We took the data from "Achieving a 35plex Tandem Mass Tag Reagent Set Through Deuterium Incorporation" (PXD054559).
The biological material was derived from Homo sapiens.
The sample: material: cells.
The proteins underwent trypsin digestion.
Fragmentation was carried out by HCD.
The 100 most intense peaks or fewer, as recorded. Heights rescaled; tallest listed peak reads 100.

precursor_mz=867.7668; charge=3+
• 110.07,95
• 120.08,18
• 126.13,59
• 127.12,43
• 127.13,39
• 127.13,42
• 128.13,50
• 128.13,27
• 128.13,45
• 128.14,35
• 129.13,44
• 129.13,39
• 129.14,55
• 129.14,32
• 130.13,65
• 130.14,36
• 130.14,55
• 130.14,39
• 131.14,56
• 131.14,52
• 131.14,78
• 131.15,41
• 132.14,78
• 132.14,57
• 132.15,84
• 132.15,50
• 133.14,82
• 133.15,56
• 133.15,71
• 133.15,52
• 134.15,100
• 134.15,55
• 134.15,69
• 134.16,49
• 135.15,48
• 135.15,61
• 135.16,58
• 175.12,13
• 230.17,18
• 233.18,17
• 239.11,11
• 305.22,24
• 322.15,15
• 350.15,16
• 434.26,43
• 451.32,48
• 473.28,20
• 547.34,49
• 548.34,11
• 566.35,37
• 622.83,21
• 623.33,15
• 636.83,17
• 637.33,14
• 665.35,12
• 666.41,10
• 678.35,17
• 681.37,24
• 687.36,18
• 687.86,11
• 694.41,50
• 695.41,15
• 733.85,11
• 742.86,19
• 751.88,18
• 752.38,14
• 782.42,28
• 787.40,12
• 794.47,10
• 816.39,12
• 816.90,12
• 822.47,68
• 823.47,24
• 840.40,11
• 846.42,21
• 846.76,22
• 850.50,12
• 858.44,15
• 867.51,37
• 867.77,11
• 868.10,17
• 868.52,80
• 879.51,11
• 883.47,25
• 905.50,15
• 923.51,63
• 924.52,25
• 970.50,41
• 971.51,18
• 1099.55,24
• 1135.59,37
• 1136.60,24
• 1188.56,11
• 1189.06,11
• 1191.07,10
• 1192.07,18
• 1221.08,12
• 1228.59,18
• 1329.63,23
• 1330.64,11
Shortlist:
- [TMTpro]-ELFQTPDHTEESTTDDK[TMTpro]: confident
Mods: a TMTpro tag on the N-terminus and a TMTpro tag on K17; Mass error: +1.8 ppm; Intensity explained: 87%; Cleavages seen: 15 of 16; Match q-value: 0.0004; Protein: Proliferation marker protein Ki-67 (MKI67, P46013); Species: Homo sapiens; Precursor neutral mass: 2600.279 Da
Ion assignments: 451.32 [y1] | 566.35 [y2] | 681.37 [y3] | 782.42 [y4] | 883.47 [y5] | 970.50 [y6] | 1099.55 [y7] | 1228.59 [y8] | 1329.63 [y9] | 733.85 [y10++] | 434.26 [b1] | 547.34 [b2] | 694.41 [b3] | 822.47 [b4] | 923.51 [b5] | 1135.59 [b7] | 636.83 [b8++] | 687.36 [b9++] | 751.88 [b10++] | 905.50 [b5-H2O] | 678.35 [b9-H2O++] | 742.86 [b10-H2O++] | 666.41 [a3] | 794.47 [a4] | 867.77 [prec+++] | 239.11 [int. HT] | 350.15 [int. PDH] | 110.07 [immonium H] | 120.08 [immonium F] | 305.22 [whole tag] | 126.13 [reporter ion] | 127.12 [reporter ion] | 127.13 [reporter ion] | 127.13 [reporter ion] | 128.13 [reporter ion] | 128.13 [reporter ion] | 128.13 [reporter ion] | 128.14 [reporter ion] | 129.13 [reporter ion] | 129.13 [reporter ion] | 129.14 [reporter ion] | 129.14 [reporter ion] | 130.13 [reporter ion] | 130.14 [reporter ion] | 130.14 [reporter ion] | 130.14 [reporter ion] | 131.14 [reporter ion] | 131.14 [reporter ion] | 131.14 [reporter ion] | 131.15 [reporter ion] | 132.14 [reporter ion] | 132.14 [reporter ion] | 132.15 [reporter ion] | 132.15 [reporter ion] | 133.14 [reporter ion] | 133.15 [reporter ion] | 133.15 [reporter ion] | 133.15 [reporter ion] | 134.15 [reporter ion] | 134.15 [reporter ion] | 134.15 [reporter ion] | 134.16 [reporter ion] | 135.15 [reporter ion] | 135.15 [reporter ion] | 135.16 [reporter ion] | 548.34 [b2 13C] | 637.33 [b8++ 13C] | 687.86 [b9++ 13C] | 695.41 [b3 13C] | 752.38 [b10++ 13C] | 823.47 [b4 13C] | 868.10 [prec+++ 13C] | 924.52 [b5 13C] | 1136.60 [b7 13C] | 1330.64 [y9 13C]